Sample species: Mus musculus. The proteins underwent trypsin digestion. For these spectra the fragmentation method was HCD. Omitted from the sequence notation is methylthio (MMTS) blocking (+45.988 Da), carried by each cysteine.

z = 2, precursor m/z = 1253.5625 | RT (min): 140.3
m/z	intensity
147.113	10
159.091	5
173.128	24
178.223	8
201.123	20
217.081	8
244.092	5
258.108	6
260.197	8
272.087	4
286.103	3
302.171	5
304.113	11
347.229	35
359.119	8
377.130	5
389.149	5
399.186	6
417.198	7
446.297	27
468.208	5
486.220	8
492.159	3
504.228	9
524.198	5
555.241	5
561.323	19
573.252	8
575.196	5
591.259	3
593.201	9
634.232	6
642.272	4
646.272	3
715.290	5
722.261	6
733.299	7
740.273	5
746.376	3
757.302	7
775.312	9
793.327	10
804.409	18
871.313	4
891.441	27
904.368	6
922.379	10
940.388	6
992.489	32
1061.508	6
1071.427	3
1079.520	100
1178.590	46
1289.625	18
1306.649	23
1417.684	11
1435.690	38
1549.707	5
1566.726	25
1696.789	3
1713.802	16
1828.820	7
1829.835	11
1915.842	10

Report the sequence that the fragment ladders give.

Precursor m/z 1253.5625 at 2+ works out to 2505.110 Da neutral mass.

Here is the y series, read from the C-terminus and starting from water plus a proton (19.018):
y1 147.113: +128.095 = K
y2 260.197: +113.084 = L/I
y3 347.229: +87.032 = S
y4 446.297: +99.068 = V
y5 561.323: +115.026 = D
y7 804.409: +243.086 = possibly D + Q, or E + N, or G + W (order not shown)
y8 891.441: +87.032 = S
y9 992.489: +101.048 = T
y10 1079.520: +87.031 = S
y11 1178.590: +99.070 = V
y12 1306.649: +128.059 = Q
y13 1435.690: +129.041 = E
y14 1566.726: +131.036 = M
y15 1713.802: +147.076 = F
y16 1828.820: +115.018 = D
y17 1915.842: +87.022 = S
From the last y ion up to MH+: 590.28 = an unresolved gap

Reading the b ions from the N-terminus, with a proton (1.007) as the start:
b2 201.123: +200.116 = possibly L/I + S, or T + V (order not shown)
b3 302.171: +101.048 = T
b4 417.198: +115.027 = D
b5 504.228: +87.030 = S
b6 591.259: +87.031 = S
b8 793.327: +202.068 = possibly A + M, or D + S (order not shown)
b9 940.388: +147.061 = F
b10 1071.427: +131.039 = M

Putting the steps together: (200.116 Da)TDSSSDFMEQVSTS(243.086 Da)DVSLK. This is not a full sequence. L is written for L/I.

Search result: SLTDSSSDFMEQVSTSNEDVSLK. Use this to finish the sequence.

The gap of 200.116 is SL, calculated 200.116.
The gap of 243.086 is NE, calculated 243.086.
Peptide mass: 2505.106 Da (calculated).

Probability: 99%
Fragment assignments: y(1) (147.113), a(2) (173.128), b(2) (201.123), int(TD) (217.081), int(NE) (244.092), int(EQ) (258.108), y(2) (260.197), int(TDS-H2O) (286.103), b(3) (302.171), int(TDS) (304.113), y(3) (347.229), int(NED) (359.119), int(DSSS) (377.130), int(MEQ) (389.149), b(4)-H2O (399.186), b(4) (417.198), y(4) (446.297), b(5)-H2O (486.220), b(5) (504.228), y(5) (561.323), b(6)-H2O (573.252), b(6) (591.259), b(8)-H2O (775.312), b(8) (793.327), y(7) (804.409), y(8) (891.441), b(9)-H2O (922.379), b(9) (940.388), y(9) (992.489), y(10)-H2O (1061.508), b(10) (1071.427), y(10) (1079.520), y(11) (1178.590), y(12)-NH3 (1289.625), y(12) (1306.649), y(13)-H2O (1417.684), y(13) (1435.690), y(14)-NH3 (1549.707), y(14) (1566.726), y(15) (1713.802), y(16) (1828.820), y(16) isotope (1829.835), y(17) (1915.842)